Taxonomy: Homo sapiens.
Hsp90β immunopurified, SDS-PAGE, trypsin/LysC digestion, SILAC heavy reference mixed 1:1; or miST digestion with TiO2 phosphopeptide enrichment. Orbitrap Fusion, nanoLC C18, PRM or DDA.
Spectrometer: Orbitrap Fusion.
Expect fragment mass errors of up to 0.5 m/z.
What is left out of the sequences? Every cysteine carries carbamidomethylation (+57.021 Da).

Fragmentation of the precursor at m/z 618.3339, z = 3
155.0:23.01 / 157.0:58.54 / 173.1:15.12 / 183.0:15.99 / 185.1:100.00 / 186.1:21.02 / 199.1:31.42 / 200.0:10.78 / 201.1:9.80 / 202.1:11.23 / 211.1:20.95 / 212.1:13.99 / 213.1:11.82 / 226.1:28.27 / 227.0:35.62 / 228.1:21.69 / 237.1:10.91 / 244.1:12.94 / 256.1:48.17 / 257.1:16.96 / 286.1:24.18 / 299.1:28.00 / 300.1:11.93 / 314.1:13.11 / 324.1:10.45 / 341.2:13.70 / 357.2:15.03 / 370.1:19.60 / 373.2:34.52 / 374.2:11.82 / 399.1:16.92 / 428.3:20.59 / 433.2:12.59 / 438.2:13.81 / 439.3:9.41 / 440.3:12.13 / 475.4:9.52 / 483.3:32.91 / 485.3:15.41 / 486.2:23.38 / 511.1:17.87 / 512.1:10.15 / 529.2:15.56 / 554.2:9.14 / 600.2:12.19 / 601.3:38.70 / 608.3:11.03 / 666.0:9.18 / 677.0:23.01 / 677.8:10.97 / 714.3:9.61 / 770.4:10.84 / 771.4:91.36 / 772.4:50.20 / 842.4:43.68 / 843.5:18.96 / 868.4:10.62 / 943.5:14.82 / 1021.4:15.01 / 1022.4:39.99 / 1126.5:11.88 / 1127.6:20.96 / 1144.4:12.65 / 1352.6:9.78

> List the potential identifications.
LAALNPESNTAGLDIFAK[Label:13C(6)15N(2)]
Chance of being right: 0.99
Runners-up: nothing close

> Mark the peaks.
* 155.0 = y1
* 157.0 = a2
* 185.1 = b2
* 226.1 = y2
* 256.1 = b3
* 341.2 = a4
* 373.2 = y3
* 374.2 = y3 isotope
* 483.3 = b5
* 486.2 = y4
* 529.2 = y10^2
* 601.3 = y5
* 714.3 = y6
* 771.4 = y7
* 772.4 = y7 isotope
* 842.4 = y8
* 843.5 = y8 isotope
* 943.5 = y9
* 1127.6 = y11-17
* 1144.4 = y11

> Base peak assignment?
At m/z 185.1 the ion is b2, which denotes the first 2 residues (LA), charge 1+.

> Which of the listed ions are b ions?
b2, b3 and b5.

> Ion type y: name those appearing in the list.
y1, y2, y3, y4, y5, y6, y7, y8, y9, y10 and y11.